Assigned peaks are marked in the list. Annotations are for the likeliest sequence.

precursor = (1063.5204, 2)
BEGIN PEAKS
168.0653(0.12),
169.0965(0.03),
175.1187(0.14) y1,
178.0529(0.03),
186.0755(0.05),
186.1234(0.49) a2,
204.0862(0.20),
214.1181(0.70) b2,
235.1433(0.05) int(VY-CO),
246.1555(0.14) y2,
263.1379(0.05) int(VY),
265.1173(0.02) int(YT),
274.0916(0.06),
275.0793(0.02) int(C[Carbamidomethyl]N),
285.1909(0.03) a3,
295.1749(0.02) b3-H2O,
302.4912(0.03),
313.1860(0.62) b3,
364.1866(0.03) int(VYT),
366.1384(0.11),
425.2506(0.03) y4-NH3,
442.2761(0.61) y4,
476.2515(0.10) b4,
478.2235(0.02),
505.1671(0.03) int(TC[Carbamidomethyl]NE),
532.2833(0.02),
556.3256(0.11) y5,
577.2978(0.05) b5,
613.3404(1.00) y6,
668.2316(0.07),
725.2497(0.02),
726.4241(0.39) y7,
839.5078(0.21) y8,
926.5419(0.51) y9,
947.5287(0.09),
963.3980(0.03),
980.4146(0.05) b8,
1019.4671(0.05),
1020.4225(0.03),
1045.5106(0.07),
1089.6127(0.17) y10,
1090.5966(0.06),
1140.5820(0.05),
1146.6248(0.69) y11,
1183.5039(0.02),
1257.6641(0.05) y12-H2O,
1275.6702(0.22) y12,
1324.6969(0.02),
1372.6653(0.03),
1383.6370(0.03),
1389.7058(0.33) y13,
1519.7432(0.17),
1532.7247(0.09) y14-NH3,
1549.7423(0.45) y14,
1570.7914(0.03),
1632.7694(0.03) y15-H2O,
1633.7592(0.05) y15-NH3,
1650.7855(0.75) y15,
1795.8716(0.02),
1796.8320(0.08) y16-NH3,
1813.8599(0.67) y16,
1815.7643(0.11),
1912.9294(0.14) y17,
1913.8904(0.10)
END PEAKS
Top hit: NVVYTC[Carbamidomethyl]NEGYSLIGNPVAR
Certainty: almost certain
Chemical formula: C92H144N26O30S | Precursor error: +0.0 ppm | Explained intensity: 84% | Cleavages seen: 16 of 18 | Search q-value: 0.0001 | Source protein: Complement component C7 (C7, P10643) | Observed mass: 2125.026 Da

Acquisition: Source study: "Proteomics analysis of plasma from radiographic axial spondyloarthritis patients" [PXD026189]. The biological material was derived from Homo sapiens. Conditions of this sample: material: depleted plasma; treatment: adalimumab; clinical group: axial spondyloarthritis, non-responder. Proteolysis: trypsin. Measurements were performed with Q Exactive HF as the instrument.